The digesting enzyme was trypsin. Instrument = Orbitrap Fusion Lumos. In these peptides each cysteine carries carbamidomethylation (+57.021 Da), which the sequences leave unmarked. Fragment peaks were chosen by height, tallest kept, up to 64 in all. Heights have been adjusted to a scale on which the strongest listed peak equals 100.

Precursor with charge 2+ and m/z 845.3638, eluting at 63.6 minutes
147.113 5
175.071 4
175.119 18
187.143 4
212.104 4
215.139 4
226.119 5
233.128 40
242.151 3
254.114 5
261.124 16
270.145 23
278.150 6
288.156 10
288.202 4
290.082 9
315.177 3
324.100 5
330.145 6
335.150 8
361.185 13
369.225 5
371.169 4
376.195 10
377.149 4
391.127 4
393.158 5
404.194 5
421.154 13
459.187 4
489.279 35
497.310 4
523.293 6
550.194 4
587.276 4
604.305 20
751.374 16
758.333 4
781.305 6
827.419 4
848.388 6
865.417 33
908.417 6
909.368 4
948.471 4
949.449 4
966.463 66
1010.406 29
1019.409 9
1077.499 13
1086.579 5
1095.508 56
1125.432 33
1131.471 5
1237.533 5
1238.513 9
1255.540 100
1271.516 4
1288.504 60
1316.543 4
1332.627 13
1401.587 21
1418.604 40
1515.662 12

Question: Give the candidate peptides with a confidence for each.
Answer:
  SSPYCETNFDINSR | 0.99

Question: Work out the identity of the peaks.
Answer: y1 = 175.119, y3 = 376.195, y4 = 489.279, y5 = 604.305, y6 = 751.374, y7 = 865.417, y8 = 966.463, y9 = 1095.508, y10 = 1255.540, y11 = 1418.604, y12 = 1515.662, y12^2 = 758.333, b2 = 175.071, y5-NH3 = 587.276, y7-NH3 = 848.388, y9-H2O = 1077.499, y10-H2O = 1237.533, y10-NH3 = 1238.513, y11-NH3 = 1401.587, b3-H2O = 254.114, int. PY-CO = 233.128, int. PY = 261.124, int. CE = 290.082, int. YC = 324.100, int. NFD = 377.149, int. CET = 391.127, int. PYC = 421.154, int. PYCE = 550.194

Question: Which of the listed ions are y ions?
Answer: y1, y3, y4, y5, y6, y7, y8, y9, y10, y11 and y12.

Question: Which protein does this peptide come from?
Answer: Uncharacterized protein (g.25411, A0A1B6EPY1, Cuerna arida), residues 71 to 84.

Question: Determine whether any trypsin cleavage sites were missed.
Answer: No missed sites.